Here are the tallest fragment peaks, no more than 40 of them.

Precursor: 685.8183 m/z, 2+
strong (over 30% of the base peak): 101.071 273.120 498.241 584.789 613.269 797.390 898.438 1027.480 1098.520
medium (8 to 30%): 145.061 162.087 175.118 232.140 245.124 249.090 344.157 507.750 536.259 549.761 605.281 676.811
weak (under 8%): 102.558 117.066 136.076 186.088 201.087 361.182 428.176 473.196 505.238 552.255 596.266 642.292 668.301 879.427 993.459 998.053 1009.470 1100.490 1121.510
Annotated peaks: no assignments
Rank 1: no reliable match
Measured neutral mass: 1369.622 Da

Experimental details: The peptides result from digestion with trypsin. What were the spectra measured on? Q Exactive.